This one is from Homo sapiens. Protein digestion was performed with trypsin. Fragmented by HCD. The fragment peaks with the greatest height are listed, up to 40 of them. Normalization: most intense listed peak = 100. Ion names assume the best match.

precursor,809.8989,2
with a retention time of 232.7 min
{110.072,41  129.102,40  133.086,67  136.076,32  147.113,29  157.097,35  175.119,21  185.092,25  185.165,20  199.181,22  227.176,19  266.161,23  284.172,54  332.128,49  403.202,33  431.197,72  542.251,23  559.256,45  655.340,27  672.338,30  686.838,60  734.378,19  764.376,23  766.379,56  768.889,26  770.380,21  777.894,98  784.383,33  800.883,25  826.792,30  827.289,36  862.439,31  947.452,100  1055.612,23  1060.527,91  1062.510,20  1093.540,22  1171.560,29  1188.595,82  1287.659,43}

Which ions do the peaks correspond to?
mz,ion
147.113,y1
284.172,y2
655.340,y5
784.383,y6
947.452,y7
1060.527,y8
1188.595,y9
1287.659,y10
766.379,y12++
185.092,b2
332.128,b3
431.197,b4
559.256,b5
672.338,b6
129.102,y1-H2O
266.161,y2-H2O
1171.560,y9-NH3
734.378,y12-CH4SO++
157.097,a2
403.202,a4
777.894,parent-CH4SO++
800.883,parent-H2O++
110.072,H immonium
136.076,Y immonium

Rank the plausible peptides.
SPM[+15.9949]VQIYELEEHK (confident)

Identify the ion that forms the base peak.
The signal at m/z 947.452 corresponds to y7, namely the last 7 residues (YELEEHK), charge 1+.

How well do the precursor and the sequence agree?
Calculation gives m/z 809.8927, hence an error of +7.6 ppm.